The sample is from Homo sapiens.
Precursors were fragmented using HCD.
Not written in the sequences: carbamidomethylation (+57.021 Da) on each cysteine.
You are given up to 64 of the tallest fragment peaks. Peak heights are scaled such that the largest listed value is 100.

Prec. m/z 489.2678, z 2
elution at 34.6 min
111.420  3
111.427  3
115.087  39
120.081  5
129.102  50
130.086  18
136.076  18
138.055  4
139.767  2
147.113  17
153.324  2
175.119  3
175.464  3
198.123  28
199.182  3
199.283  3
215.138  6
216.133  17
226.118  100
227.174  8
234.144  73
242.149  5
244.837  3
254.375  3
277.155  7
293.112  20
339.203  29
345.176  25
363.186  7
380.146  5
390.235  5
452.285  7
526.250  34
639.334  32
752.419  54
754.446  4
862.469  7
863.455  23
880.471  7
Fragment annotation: 226.12 (b2) | 234.14 (y2) | 752.42 (y6) | 129.10 (y1-H2O) | 526.25 (y4) | 639.33 (y5) | 339.20 (b3) | 198.12 (a2) | 345.18 (y3-H2O) | 863.46 (y7-NH3) | 293.11 (internal YE) | 136.08 (imm(Y)) | 130.09 (y1-NH3) | 147.11 (y1) | 216.13 (y2-H2O) | 227.17 (internal LL) | 862.47 (y7-H2O) | 880.47 (y7) | 452.29 (b4) | 363.19 (y3) | 277.16 (internal LY) | 380.15 (internal YES) | 242.15 (internal QL) | 390.24 (internal LLY) | 199.18 (internal LL-CO)
Peptide candidates:
- PQLLYESK: 99%
Calculated mass: 976.5229 Da
Mass error: -1.9 ppm
Bonds covered: 7 of 7
Measured neutral mass: 976.521 Da